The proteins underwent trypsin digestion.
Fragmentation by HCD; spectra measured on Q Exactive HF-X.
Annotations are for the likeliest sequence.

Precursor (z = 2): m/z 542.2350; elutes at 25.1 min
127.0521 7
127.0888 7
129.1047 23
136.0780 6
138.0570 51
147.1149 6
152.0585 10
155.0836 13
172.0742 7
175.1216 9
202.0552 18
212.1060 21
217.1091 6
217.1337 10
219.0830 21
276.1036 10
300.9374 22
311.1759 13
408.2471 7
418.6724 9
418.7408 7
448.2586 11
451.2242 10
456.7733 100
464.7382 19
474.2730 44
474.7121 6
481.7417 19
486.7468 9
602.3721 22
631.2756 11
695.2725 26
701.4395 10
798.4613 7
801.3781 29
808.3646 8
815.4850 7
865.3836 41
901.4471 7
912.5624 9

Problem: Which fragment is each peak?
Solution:
| m/z | ion |
|---|---|
| 175.1216 | y(1)+ |
| 695.2725 | y(5)+ |
| 808.3646 | y(6)+ |
| 865.3836 | y(7)+ |
| 219.0830 | b(2)+ |
| 276.1036 | b(3)+ |
| 631.2756 | y(5)-CH4SO+ |
| 155.0836 | b(2)-CH4SO+ |
| 212.1060 | b(3)-CH4SO+ |

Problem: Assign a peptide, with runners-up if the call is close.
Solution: AM(ox)GIDEEM(ox)R
Certainty: 0.99
Alternatives: n/a